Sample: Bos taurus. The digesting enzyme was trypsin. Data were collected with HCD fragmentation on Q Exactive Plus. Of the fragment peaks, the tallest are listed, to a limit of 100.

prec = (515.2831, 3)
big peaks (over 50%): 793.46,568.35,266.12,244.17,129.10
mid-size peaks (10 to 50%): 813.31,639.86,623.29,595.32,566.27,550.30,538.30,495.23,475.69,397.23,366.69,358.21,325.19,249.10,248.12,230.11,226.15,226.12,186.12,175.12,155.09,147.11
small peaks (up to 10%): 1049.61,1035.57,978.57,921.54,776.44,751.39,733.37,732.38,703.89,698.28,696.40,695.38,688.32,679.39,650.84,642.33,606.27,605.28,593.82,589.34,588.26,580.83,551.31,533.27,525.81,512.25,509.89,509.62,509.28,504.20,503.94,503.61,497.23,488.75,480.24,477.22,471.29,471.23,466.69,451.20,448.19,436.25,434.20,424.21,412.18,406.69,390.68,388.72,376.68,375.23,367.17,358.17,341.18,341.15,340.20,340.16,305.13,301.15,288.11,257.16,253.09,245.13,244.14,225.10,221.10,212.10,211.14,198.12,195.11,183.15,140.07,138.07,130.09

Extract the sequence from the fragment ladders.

Given a precursor m/z of 515.2831 and a charge of 3+, the neutral mass equals 1542.827 Da.

In the y series, reading runs from the C-terminus and begins at water plus a proton (19.018):
y1 147.11: +128.09 = K
y2 244.17: +97.06 = P
y3 358.21: +114.04 = N
y4 471.29: +113.08 = L/I
y5 568.35: +97.06 = P
y6 696.40: +128.05 = Q
y7 793.46: +97.06 = P
y8 921.54: +128.08 = K
y9 978.57: +57.03 = G
y10 1049.61: +71.04 = A
Going from the last y ion to the whole peptide (MH+): 494.22 = residues not identified by this step

In the b series, reading runs from the N-terminus and begins at a proton (1.007):
b2 266.12: +265.11 = a gap (could be H + Q, in either order)
b3 367.17: +101.05 = T
b4 495.23: +128.06 = Q
b5 566.27: +71.04 = A
b6 623.29: +57.02 = G
b7 751.39: +128.10 = K

Result: {265.11}TQAGKPQPLNPK, incomplete where a mass is shown. Read L as L or I.

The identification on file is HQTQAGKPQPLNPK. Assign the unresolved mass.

The gap of 265.11 is HQ, calculated 265.117.
The whole peptide comes to 1542.827 Da, against 1542.827 measured.

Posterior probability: 99%
Peak labels: y1 = 147.11, y2 = 244.17, y3 = 358.21, y4 = 471.29, y5 = 568.35, y6 = 696.40, y7 = 793.46, y7++ = 397.23, y8 = 921.54, y9 = 978.57, y10 = 1049.61, y11++ = 589.34, y12++ = 639.86, y13++ = 703.89, b2 = 266.12, b3 = 367.17, b4 = 495.23, b5 = 566.27, b6 = 623.29, b7 = 751.39, b9++ = 488.75, b11++ = 593.82, b12++ = 650.84, y1-H2O = 129.10, y1-NH3 = 130.09, y2-H2O = 226.15, y3-H2O = 340.20, y3-NH3 = 341.18, y7-NH3++ = 388.72, y11-NH3++ = 580.83, y13-NH3++ = 695.38, b2-NH3 = 249.10, b4-H2O = 477.22, b6-H2O = 605.28, b6-NH3 = 606.27, b7-H2O = 733.37, b9-NH3++ = 480.24, b12-NH3++ = 642.33, p-H2O+++ = 509.28, int. PL-CO = 183.15, int. GK = 186.12, int. PQ-CO = 198.12, int. PL = 211.14, int. NP = 212.10, int. PQ = 226.12, int. QT = 230.11, int. AGK = 257.16, int. TQA = 301.15, int. PLN = 325.19, int. QTQ-H2O = 340.16, int. QTQ = 358.17, int. PQPL = 436.25, int. PQPLN = 550.30, p-H2O+++ iso1 = 509.62